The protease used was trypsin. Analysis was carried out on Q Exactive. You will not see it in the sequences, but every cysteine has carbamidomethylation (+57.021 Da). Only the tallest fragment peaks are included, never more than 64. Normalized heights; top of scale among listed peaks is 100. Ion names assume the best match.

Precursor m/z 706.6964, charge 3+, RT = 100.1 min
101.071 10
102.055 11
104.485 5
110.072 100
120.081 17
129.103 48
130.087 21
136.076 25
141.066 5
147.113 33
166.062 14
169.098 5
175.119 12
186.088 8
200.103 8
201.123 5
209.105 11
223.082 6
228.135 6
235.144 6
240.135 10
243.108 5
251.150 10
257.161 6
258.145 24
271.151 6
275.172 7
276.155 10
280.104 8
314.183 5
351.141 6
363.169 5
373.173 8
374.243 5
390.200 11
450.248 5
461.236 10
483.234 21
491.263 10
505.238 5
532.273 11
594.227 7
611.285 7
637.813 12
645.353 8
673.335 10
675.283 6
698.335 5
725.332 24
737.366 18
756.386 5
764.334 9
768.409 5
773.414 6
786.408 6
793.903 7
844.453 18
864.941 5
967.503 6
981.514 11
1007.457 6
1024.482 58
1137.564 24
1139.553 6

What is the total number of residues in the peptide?
19 residues.

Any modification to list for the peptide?
No modification to report.

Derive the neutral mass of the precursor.
Computed: 2117.067 Da. Method: (m/z − 1.00728) × 3.

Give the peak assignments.
147.113 -> y1 +K | 276.155 -> y2 +E | 390.200 -> y3 +N | 461.236 -> y4 +A | 532.273 -> y5 +A | 645.353 -> y6 +I | 773.414 -> y7 +Q | 844.453 -> y8 +A | 981.514 -> y9 +H | 491.263 -> y9++ | 271.151 -> b2 +RN | 483.234 -> b4 +PD | 611.285 -> b5 +Q | 725.332 -> b6 +N | 363.169 -> b6++ | 1024.482 -> b9 +IAD | 1137.564 -> b10 +L | 637.813 -> b11++ +H | 673.335 -> b12++ +A | 737.366 -> b13++ +Q | 793.903 -> b14++ +I | 864.941 -> b16++ +AA | 129.103 -> y1-H2O | 130.087 -> y1-NH3 | 258.145 -> y2-H2O | 373.173 -> y3-NH3 | 756.386 -> y7-NH3 | 1007.457 -> b9-NH3 | 186.088 -> AN internal | 200.103 -> AQ internal | 209.105 -> HA internal | 228.135 -> NI internal | 243.108 -> QN internal | 251.150 -> LH internal | 450.248 -> LHAQ internal | 101.071 -> immonium Q | 102.055 -> immonium E | 110.072 -> immonium H

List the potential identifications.
RNPDQNIADLHAQIAANEK
Match confidence: very strong